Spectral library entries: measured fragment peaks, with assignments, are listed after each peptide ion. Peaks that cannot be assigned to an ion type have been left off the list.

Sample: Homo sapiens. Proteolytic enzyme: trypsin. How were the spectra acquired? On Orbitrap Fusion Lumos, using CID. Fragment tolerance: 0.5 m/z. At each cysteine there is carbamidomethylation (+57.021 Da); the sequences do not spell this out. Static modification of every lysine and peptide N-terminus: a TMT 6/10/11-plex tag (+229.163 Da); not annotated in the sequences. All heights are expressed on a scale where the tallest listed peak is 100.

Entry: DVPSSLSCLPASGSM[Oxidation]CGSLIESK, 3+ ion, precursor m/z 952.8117
1. 376.33  11 [y1]
2. 444.25  12 [b2]
3. 463.33  11 [y2]
4. 592.36  45 [y3]
5. 705.43  26 [y4]
6. 707.41  8 [y11++]
7. 715.39  7 [b5]
8. 722.31  8 [b12++]
9. 750.85  14 [y12++ or b13++]
10. 818.59  12 [y5]
11. 825.95  6 [y14-H2O++]
12. 828.49  23 [b6]
13. 834.95  55 [y14++]
14. 891.51  5 [y15++]
15. 1015.01  17 [y17++]
16. 1067.49  14 [b19-H2O++]
17. 1075.57  16 [b8]
18. 1076.71  21 [b19++]
19. 1115.15  5 [y19++]
20. 1122.59  10 [y8]
21. 1133.18  27 [b20++]
22. 1188.68  100 [b9]
23. 1189.58  23 [b9 M+1]
24. 1197.53  7 [b21++]
25. 1207.24  10 [y21++]
26. 1241.17  12 [b22++]
27. 1356.72  31 [y10]
28. 1413.65  11 [y11]
29. 1414.69  8 [y11 M+1]
30. 1443.74  6 [b12]
31. 1500.77  10 [y12 or b13]
32. 1668.81  17 [y14]
33. 1669.93  6 [y14 M+1]
Confidence: 99%

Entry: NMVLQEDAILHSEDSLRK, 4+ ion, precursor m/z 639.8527
1. 344.25  17 [b1]
2. 366.82  46 [y4++]
3. 376.27  5 [y1]
4. 438.63  23 [y9+++]
5. 475.27  13 [b2]
6. 500.03  34 [y11+++]
7. 530.33  13 [b7++]
8. 532.34  49 [y2]
9. 538.40  18 [y12+++]
10. 574.37  54 [b3]
11. 575.37  7 [b3 M+1]
12. 600.92  100 [y8++]
13. 624.15  18 [y14+++]
14. 657.47  97 [y9++]
15. 687.51  36 [b4]
16. 688.48  4 [b4 M+1]
17. 714.04  40 [y10++]
18. 732.58  4 [y4]
19. 747.53  11 [b11++]
20. 749.61  26 [y11++]
21. 791.08  4 [b12++]
22. 807.10  34 [y12++]
23. 815.51  23 [b5]
24. 816.51  6 [b5 M+1]
25. 871.60  40 [y13++]
26. 912.99  32 [b14++]
27. 935.73  10 [y14++]
28. 944.52  6 [b6]
29. 992.21  4 [y15++]
30. 1059.57  13 [b7]
31. 1060.54  4 [b7 M+1]
32. 1130.60  23 [b8]
33. 1243.70  6 [b9]
34. 1356.89  6 [b10]
Confidence: 99%

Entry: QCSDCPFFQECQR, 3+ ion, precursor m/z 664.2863
1. 358.37  9 [b1]
2. 360.77  15 [y5++ or b4++]
3. 463.27  27 [y3]
4. 464.24  8 [y3 M+1]
5. 489.29  28 [b6++]
6. 518.39  11 [b2]
7. 556.24  55 [y8++]
8. 563.05  86 [b7++]
9. 592.34  53 [y4]
10. 593.35  20 [y4 M+1]
11. 605.43  10 [b3]
12. 636.67  100 [y9++ or b8++]
13. 700.59  10 [b9++]
14. 702.27  8 [b4-H2O or y5-H2O]
15. 703.32  12 [b4-NH3 or y5-NH3]
16. 720.34  74 [y5 or b4]
17. 765.23  40 [b10++]
18. 850.47  7 [y6-NH3]
19. 867.46  36 [y6]
20. 880.38  76 [b5]
21. 881.44  50 [b5 M+1]
22. 1111.52  12 [y8]
23. 1124.53  21 [b7]
Confidence: 99%

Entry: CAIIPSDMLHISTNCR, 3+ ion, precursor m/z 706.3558
1. 390.21  3 [b1]
2. 431.21  3 [y3-H2O]
3. 444.31  27 [y7++ or b2-NH3]
4. 449.18  3 [y3]
5. 461.23  4 [b2]
6. 500.91  5 [y8++]
7. 550.33  11 [y4]
8. 551.32  1 [y4 M+1]
9. 559.28  2 [b8++]
10. 566.38  14 [y9++]
11. 574.37  15 [b3]
12. 637.33  100 [y5]
13. 638.41  4 [y5 M+1]
14. 670.40  12 [b4-NH3]
15. 675.43  5 [b10-H2O++]
16. 684.47  67 [b10++]
17. 687.45  56 [b4]
18. 688.33  6 [b4 M+1]
19. 715.92  5 [y12++]
20. 740.96  29 [b11++]
21. 750.45  63 [y6]
22. 751.44  5 [y6 M+1]
23. 772.51  3 [y13++]
24. 775.45  4 [b12-H2O++]
25. 784.46  9 [b5 or b12++]
26. 864.55  5 [y15++]
27. 871.56  2 [b6]
28. 887.43  45 [y7]
29. 888.50  5 [y7 M+1]
30. 892.02  3 [b14++]
31. 972.09  3 [b15++]
32. 986.57  32 [b7]
33. 987.49  4 [b7 M+1]
34. 1000.60  7 [y8]
35. 1117.65  16 [b8]
36. 1118.60  2 [b8 M+1]
37. 1230.76  54 [b9]
38. 1231.77  7 [b9 M+1]
39. 1430.72  7 [y12]
Confidence: 99%

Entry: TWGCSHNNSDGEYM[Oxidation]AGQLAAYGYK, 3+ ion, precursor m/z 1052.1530
1. 376.33  16 [y1]
2. 539.45  10 [y2]
3. 593.88  11 [b8++]
4. 596.38  45 [y3]
5. 734.40  10 [b4]
6. 759.42  81 [y4]
7. 760.54  26 [y4 M+1]
8. 788.12  31 [b12++]
9. 821.39  8 [b5]
10. 830.53  64 [y5]
11. 831.48  16 [y5 M+1]
12. 869.58  50 [b13++]
13. 901.56  88 [y6]
14. 902.54  24 [y6 M+1]
15. 943.16  53 [b14++]
16. 958.54  17 [b6]
17. 1014.67  47 [y7]
18. 1015.70  32 [y7 M+1]
19. 1071.28  74 [b17++]
20. 1127.89  100 [b18++]
21. 1163.34  84 [b19++]
22. 1167.72  10 [y19++]
23. 1199.00  73 [b20++]
24. 1199.75  31 [y9]
25. 1200.76  20 [y9 M+1]
26. 1270.77  26 [y10]
27. 1273.76  9 [b9]
28. 1388.56  18 [b10]
29. 1417.81  16 [y11]
30. 1574.77  14 [b12]
31. 1580.79  9 [y12]
32. 1737.85  9 [b13]
Confidence: 99%

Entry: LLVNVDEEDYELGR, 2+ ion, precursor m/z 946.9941
1. 315.31  15 [a1]
2. 345.18  24 [y3]
3. 456.35  44 [b2]
4. 555.52  35 [b3]
5. 637.35  100 [y5]
6. 669.53  26 [b4]
7. 863.41  16 [y7-H2O]
8. 883.56  81 [b6]
9. 938.37  46 [parent-H2O++]
10. 992.45  18 [y8-H2O]
11. 1010.43  35 [y8]
12. 1125.57  19 [y9]
13. 1141.66  32 [b8]
14. 1256.58  48 [b9]
15. 1338.68  39 [y11]
16. 1437.63  24 [y12]
17. 1550.75  17 [y13]
Confidence: 99%